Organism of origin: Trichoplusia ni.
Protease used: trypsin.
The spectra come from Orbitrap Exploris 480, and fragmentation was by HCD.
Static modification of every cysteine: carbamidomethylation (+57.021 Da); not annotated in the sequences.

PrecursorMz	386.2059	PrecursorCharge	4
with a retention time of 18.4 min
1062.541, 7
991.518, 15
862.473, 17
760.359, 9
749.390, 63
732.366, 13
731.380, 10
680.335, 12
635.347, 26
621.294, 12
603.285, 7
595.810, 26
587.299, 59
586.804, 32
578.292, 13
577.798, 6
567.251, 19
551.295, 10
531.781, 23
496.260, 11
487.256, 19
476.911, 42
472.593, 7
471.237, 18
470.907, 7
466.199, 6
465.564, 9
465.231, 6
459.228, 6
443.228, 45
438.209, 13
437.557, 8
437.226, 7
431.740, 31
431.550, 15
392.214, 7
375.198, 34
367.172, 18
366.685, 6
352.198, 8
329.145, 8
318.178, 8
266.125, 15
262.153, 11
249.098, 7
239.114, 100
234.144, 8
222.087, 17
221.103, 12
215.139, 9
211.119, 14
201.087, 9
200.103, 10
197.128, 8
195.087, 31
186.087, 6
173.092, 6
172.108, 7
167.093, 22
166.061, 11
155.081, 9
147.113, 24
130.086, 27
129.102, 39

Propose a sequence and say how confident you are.
LTHQAEINSRTGSK [very high]

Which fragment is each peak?
147.113 y1
234.144 y2
392.214 y4
635.347 y6
318.178 y6(2+)
749.390 y7
375.198 y7(2+)
862.473 y8
431.740 y8(2+)
991.518 y9
496.260 y9(2+)
531.781 y10(2+)
595.810 y11(2+)
443.228 y12(3+)
476.911 y13(3+)
215.139 b2
352.198 b3
551.295 b5
680.335 b6
129.102 y1-18
130.086 y1-17
731.380 y7-18
732.366 y7-17
366.685 y7-17(2+)
487.256 y9-18(2+)
586.804 y11-18(2+)
587.299 y11-17(2+)
197.128 b2-18
172.108 internal QA-28
173.092 internal AE-28
200.103 internal QA
201.087 internal AE
211.119 internal TH-28
221.103 internal TH-18
239.114 internal TH
266.125 internal HQ
329.145 internal QAE
367.172 internal THQ
438.209 internal THQA
459.228 internal NSRT

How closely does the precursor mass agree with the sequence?
The mass error is -0.8 ppm, as the calculated m/z is 386.2062.